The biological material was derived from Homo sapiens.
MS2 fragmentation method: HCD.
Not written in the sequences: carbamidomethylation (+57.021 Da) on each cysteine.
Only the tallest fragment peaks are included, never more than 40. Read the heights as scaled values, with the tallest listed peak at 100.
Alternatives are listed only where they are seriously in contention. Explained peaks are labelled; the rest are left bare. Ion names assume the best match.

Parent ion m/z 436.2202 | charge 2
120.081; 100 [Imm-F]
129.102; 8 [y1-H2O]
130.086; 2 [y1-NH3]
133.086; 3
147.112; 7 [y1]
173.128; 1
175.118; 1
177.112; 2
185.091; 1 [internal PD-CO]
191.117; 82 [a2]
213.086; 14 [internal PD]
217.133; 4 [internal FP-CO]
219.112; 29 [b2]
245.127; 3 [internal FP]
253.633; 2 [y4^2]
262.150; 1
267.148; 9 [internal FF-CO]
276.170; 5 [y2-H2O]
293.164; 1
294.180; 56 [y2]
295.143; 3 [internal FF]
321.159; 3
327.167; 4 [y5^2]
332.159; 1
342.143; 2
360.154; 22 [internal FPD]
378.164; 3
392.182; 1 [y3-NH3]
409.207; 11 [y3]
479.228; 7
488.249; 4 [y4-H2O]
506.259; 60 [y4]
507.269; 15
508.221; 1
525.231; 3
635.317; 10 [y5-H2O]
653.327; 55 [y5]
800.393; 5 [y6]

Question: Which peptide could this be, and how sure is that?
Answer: {"AFFPDFK": "99%"}

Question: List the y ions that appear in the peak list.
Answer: y1, y2, y3, y4, y5 and y6.